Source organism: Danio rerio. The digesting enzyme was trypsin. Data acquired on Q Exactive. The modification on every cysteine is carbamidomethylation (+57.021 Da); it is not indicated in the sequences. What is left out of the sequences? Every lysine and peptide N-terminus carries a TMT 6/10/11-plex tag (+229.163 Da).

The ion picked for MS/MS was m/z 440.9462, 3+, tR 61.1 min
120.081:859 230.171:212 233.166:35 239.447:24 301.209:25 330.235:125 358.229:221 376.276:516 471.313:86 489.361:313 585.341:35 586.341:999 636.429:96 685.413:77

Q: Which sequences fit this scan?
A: QLDVFIK, probability 0.99

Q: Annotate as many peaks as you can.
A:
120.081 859 immonium F
230.171 212 intact tag
233.166 35 n/a
239.447 24 n/a
301.209 25 n/a
330.235 125 a1
358.229 221 b1
376.276 516 y1
471.313 86 b2
489.361 313 y2
585.341 35 n/a
586.341 999 b3
636.429 96 y3
685.413 77 b4

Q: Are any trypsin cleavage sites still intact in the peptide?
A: Missed cleavages: none.

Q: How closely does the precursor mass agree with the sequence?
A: Calculated m/z 440.9479 implies an error of -3.9 ppm.

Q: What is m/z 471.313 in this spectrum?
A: That peak, m/z 471.313, is b2: the first 2 residues (QL), charge 1+.